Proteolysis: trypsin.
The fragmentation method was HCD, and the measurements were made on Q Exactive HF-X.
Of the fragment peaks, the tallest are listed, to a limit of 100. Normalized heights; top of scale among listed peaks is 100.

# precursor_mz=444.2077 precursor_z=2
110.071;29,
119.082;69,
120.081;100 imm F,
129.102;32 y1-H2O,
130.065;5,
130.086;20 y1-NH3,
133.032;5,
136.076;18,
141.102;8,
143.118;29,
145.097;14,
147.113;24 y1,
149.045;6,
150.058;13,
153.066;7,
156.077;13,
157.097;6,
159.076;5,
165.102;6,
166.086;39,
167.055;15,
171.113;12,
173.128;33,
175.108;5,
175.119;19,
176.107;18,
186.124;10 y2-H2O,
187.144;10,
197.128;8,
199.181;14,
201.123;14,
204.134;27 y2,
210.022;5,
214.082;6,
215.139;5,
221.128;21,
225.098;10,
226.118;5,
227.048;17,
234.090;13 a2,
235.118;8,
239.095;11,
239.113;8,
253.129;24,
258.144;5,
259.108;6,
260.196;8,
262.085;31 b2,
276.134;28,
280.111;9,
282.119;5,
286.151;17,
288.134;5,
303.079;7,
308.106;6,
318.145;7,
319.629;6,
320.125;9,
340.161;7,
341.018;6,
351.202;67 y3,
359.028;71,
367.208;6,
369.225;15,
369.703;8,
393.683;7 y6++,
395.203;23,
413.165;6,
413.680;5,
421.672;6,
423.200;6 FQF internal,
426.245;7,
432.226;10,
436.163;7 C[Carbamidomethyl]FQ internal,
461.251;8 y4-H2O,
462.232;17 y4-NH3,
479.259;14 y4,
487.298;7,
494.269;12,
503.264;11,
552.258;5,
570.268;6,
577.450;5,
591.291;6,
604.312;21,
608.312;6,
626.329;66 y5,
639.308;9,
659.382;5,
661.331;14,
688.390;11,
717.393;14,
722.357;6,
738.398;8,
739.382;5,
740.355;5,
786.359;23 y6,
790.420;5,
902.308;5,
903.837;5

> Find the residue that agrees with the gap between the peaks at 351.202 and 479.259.
Observed difference: 128.057. Matching residue: glutamine (Q). Residue mass: 128.059.

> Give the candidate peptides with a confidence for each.
TC[Carbamidomethyl]FQFGK 99%